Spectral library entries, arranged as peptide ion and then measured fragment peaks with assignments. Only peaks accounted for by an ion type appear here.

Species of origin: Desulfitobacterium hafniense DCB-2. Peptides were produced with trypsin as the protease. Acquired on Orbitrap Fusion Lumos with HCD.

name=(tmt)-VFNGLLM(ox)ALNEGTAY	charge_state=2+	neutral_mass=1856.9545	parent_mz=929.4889
#mz,abundance,label
102.0553,72,Imm-E
136.0761,247,Imm-Y
182.0818,120,y1
230.1709,322,whole tag
301.2449,159,a1
329.2398,182,b1
332.1646,114,internal LM(ox)A
476.3087,146,b2
562.3561,104,a3
590.3525,201,b3
647.3738,565,b4
732.4647,296,a5
760.4582,1000,b5
873.5431,746,b6
956.5795,208,b7-CH4SO
1020.5774,222,b7
1021.5815,226,b7 iso1
1027.6161,148,b8-CH4SO
1091.6152,109,b8
$$$$
Match probability: 0.99